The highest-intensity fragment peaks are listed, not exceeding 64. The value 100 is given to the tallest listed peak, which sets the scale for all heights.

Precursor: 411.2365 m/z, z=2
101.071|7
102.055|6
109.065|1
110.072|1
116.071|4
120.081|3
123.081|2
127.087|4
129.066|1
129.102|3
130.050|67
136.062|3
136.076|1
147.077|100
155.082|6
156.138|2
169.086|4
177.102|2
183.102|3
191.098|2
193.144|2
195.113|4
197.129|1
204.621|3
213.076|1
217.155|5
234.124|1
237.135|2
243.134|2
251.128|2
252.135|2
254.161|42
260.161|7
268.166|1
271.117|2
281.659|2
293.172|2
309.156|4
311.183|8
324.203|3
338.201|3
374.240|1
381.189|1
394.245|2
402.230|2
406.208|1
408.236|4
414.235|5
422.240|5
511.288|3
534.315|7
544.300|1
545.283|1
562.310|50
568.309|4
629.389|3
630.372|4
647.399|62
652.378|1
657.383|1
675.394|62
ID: RPGPPGLQ
Confidence in the match: 98%
Alternative assignments: -
PTMs: none
Chemical formula: C36H60N12O10
Precursor error: +3.5 ppm
Peak identities:
147.077  y1
260.161  y2
414.235  y4
511.288  y5
568.309  y6
254.161  b2
311.183  b3
408.236  b4
204.621  b4^2+
562.310  b6
281.659  b6^2+
675.394  b7
338.201  b7^2+
129.066  y1-H2O
130.050  y1-NH3
243.134  y2-NH3
237.135  b2-NH3
293.172  b3-H2O
544.300  b6-H2O
545.283  b6-NH3
657.383  b7-H2O
534.315  a6
647.399  a7
402.230  prec-H2O^2+
127.087  int PG-CO
155.082  int PG
195.113  int PP
252.135  int PGP
268.166  int PGL
309.156  int GPPG
406.208  int PGPPG
101.071  imm(Q)

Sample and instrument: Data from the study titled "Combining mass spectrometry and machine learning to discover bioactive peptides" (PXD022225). The sample material stems from Mus musculus. Sample conditions: material: brain; strain: C57BL/KS; genotype: Lepr db/+; health: lean control; time: age 15 weeks. Which protease was used? None; the peptides were measured undigested. Precursors were fragmented using HCD.